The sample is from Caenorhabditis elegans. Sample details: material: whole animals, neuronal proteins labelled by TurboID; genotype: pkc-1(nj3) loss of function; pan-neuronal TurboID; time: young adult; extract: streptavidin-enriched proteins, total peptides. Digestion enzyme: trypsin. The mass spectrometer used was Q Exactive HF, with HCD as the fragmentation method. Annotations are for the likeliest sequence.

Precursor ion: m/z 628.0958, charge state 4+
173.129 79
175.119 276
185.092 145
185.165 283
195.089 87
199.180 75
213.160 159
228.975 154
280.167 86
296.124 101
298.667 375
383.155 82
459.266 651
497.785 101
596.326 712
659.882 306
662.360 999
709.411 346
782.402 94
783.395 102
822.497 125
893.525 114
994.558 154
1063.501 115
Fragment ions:
175.119 → y1 +R
459.266 → y4 +GLN
596.326 → y5 +H
298.667 → y5^2+
709.411 → y6 +I
822.497 → y7 +L
893.525 → y8 +A
659.882 → y12^2+
1063.501 → b10
296.124 → b3-H2O
383.155 → b4-H2O
185.092 → a2
195.089 → int(GH)
Candidate sequences:
  (pyro)-QTTSNLGHLQKPSIQALIHGLNR (prob. 90%)
Modifications: cyclisation to pyroglutamate on the N-terminus
Formula: C109H181N35O33
Monoisotopic mass: 2508.3561 Da
Precursor error: -0.8 ppm
Intensity explained: 60%
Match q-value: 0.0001
Taxon: Caenorhabditis elegans
Precursor neutral mass: 2508.354 Da
Order not shown by the fragments: Q1-Q10, P12-Q15, G20-N22